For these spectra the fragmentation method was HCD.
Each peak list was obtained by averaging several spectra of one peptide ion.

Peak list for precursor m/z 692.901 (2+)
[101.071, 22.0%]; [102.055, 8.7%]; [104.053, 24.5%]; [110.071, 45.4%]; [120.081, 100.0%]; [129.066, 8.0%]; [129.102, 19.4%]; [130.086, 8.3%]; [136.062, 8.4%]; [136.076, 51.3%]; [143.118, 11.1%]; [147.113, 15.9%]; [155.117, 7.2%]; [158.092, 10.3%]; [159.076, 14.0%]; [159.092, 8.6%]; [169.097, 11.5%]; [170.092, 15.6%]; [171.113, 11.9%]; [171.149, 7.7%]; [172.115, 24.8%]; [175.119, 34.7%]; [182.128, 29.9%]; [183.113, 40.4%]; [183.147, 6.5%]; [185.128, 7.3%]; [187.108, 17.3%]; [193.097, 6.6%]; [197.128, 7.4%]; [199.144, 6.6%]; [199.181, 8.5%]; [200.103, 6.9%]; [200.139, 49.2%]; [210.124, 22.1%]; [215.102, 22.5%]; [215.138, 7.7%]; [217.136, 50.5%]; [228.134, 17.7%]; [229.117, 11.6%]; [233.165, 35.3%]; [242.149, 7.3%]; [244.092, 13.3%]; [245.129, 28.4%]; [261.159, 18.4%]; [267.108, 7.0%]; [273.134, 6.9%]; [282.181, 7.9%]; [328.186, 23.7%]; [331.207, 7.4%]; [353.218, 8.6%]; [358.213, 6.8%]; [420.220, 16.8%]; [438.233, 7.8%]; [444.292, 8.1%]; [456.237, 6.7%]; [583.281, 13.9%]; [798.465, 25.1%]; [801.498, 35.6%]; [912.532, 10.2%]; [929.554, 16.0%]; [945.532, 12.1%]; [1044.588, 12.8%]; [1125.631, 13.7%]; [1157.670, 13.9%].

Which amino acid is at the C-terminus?
Arginine, R.

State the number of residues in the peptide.
It contains 12 residues.

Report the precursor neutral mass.
(m/z − 1.00728) × 2 = 1383.787 Da.

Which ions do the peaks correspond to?
101.071 is a1, 120.081 is imm(F), 158.092 is y1-NH3, 175.119 is y1, 200.139 is a2, 210.124 is b2-H2O, 228.134 is b2, 328.186 is int(VID), 331.207 is y3, 358.213 is int(PFI), 438.233 is b4-H2O, 444.292 is y4, 456.237 is b4, 801.498 is y7, 912.532 is y8-NH3, 929.554 is y8, 1044.588 is y9, 1157.670 is y10

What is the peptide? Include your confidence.
QVIDQPFILGVR 99%

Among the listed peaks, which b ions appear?
b2 and b4.

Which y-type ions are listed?
y1, y3, y4, y7, y8, y9 and y10.

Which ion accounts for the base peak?
The peak at m/z 120.081 is imm(F): the immonium ion of phenylalanine.

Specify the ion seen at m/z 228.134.
The ion observed at m/z 228.134 is b2. It represents the first 2 residues (QV), charge 1+.